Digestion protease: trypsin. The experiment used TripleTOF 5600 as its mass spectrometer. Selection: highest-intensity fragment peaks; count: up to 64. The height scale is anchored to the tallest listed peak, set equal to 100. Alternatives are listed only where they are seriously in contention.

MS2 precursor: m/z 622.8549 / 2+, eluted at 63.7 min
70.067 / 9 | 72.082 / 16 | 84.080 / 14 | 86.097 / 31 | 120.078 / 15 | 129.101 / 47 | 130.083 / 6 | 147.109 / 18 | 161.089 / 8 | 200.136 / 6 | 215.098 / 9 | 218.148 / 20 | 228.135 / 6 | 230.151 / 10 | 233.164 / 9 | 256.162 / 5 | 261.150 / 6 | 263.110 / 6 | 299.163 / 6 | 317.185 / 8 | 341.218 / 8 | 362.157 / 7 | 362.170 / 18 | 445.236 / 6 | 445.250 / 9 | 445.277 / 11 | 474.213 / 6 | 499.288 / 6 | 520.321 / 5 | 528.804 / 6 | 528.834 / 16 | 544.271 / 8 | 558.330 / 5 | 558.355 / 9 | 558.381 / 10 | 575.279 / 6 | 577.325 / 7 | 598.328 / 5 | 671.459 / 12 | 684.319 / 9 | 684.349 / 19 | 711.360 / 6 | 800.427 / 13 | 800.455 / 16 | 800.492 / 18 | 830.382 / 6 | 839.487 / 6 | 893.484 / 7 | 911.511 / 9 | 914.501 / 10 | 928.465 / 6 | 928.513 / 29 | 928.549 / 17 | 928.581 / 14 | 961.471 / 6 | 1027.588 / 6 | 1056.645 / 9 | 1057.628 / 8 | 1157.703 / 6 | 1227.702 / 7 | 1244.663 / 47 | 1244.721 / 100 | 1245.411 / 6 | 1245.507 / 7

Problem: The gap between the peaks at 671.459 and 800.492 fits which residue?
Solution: Gap of 129.033 observed, consistent with residue mass 129.043 for glutamate (E).

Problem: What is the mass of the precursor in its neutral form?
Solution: Take the m/z, subtract 1.00728, multiply what remains by 2, and you get 1243.695 Da.

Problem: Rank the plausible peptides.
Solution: STKQELLNIAK [0.99]

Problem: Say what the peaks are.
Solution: y1 147.109; y2 218.148; y4 445.277; y5 558.355; y6 671.459; y7 800.492; y8 928.549; y9 1056.645; y9++ 528.834; y10 1157.703; b3 317.185; b4 445.236; b7 800.455; b8 914.501; b9 1027.588; y1-H2O 129.101; y1-NH3 130.083; y2-H2O 200.136; y8-NH3 911.511; y9-NH3++ 520.321; b3-H2O 299.163; a2 161.089; p 1244.721; int LLN 341.218; int KQEL 499.288; imm(K-NH3) 84.080; imm(L/I) 86.097

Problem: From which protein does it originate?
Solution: Dehydratase, small subunit (Lreu_1745, A5VMB0, Limosilactobacillus reuteri), residues 130 to 140.

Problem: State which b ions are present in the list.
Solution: b3, b4, b7, b8 and b9.